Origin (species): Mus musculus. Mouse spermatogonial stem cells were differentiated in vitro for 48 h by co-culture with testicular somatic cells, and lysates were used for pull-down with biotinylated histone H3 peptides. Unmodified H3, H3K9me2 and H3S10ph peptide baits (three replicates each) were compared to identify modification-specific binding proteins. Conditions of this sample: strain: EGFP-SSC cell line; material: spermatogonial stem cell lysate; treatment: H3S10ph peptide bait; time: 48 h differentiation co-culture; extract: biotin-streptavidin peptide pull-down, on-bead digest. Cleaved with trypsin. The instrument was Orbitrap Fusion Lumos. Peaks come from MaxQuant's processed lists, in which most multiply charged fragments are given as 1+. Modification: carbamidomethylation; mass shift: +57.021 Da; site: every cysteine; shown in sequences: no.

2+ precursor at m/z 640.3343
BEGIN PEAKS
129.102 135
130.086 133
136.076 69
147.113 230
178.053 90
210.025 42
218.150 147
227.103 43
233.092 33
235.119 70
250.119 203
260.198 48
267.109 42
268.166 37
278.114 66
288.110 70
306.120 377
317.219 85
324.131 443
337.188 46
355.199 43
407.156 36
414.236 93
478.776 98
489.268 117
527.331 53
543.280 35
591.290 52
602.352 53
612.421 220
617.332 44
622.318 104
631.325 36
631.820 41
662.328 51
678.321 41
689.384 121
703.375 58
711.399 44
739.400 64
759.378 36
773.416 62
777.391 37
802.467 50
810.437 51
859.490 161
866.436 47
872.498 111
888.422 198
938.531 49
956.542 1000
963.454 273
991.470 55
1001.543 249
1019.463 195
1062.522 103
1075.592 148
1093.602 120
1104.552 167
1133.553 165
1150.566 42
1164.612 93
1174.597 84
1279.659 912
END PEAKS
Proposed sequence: GEHPGLSIGDVAK, probability 99%
PTMs: none
Theoretical neutral mass: 1278.6568 Da
Bonds covered: 10 of 12
Protein match: High mobility group protein B1 (Hmgb1, P63158)
Residues: 115-127
Protein's organism: Mus musculus
Marked peaks:
mz,ion
129.102,y(1)-H2O
130.086,y(1)-NH3
147.113,y(1)
218.150,y(2)
235.119,internal-HP
267.109,internal-EH
268.166,internal-PGL
306.120,b(3)-H2O
317.219,y(3)
324.131,b(3)
355.199,internal-PGLS
414.236,y(4)-H2O
478.776,y(10)++
489.268,y(5)
591.290,b(6)
602.352,y(6)
631.325,parent-H2O++
631.820,parent-NH3++
678.321,b(7)
689.384,y(7)
802.467,y(8)
859.490,y(9)
938.531,y(10)-H2O
956.542,y(10)
963.454,b(10)
1062.522,b(11)
1075.592,y(11)-H2O
1093.602,y(11)
1133.553,b(12)
1279.659,parent